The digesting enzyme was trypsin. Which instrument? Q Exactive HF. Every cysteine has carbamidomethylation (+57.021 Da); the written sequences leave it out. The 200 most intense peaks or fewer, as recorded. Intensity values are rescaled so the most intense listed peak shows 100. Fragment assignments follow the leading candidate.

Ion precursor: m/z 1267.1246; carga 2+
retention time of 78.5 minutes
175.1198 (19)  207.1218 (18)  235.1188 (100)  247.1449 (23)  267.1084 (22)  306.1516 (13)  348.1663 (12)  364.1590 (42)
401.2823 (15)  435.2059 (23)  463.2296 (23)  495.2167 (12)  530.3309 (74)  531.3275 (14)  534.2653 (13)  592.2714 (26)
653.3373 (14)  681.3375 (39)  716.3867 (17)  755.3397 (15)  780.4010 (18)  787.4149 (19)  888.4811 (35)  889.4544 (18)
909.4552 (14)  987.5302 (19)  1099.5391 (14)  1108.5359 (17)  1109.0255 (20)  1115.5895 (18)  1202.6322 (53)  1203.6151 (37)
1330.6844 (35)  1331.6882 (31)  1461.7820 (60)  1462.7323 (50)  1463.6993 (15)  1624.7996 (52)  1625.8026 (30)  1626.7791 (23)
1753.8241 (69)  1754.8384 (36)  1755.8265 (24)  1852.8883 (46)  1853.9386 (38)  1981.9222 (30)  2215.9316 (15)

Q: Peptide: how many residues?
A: A total of 22 residues.

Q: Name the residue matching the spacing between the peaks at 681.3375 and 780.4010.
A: The gap is 99.0635, which matches valine (V), residue mass 99.0684.

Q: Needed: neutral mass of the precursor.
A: M = (m/z − 1.00728) × 2 = 2532.235 Da.

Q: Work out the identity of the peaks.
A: 175.1198 -> y1 +R; 401.2823 -> y3 +LI; 530.3309 -> y4 +E; 716.3867 -> y6 +AD; 787.4149 -> y7 +A; 888.4811 -> y8 +T; 987.5302 -> y9 +V; 1115.5895 -> y10 +Q; 1202.6322 -> y11 +S; 1330.6844 -> y12 +Q; 1624.7996 -> y14 +YM; 1753.8241 -> y15 +E; 1852.8883 -> y16 +V; 1981.9222 -> y17 +E; 1108.5359 -> y19 2+ +PH; 247.1449 -> b2 +FV; 681.3375 -> b6; 780.4010 -> b7 +V; 909.4552 -> b8 +E; 1099.5391 -> y19-H2O 2+; 653.3373 -> a6; 207.1218 -> int PH-CO; 235.1188 -> int PH; 267.1084 -> int HE; 364.1590 -> int PHE; 463.2296 -> int PHEV; 495.2167 -> int HEVE; 592.2714 -> int PHEVE; 1331.6882 -> y12 isotope; 1625.8026 -> y14 isotope; 1754.8384 -> y15 isotope

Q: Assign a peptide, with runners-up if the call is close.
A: FVAPHEVEYMQSQVTAADELIR (confidence 0.99)

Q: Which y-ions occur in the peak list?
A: y1, y3, y4, y6, y7, y8, y9, y10, y11, y12, y14, y15, y16, y17 and y19.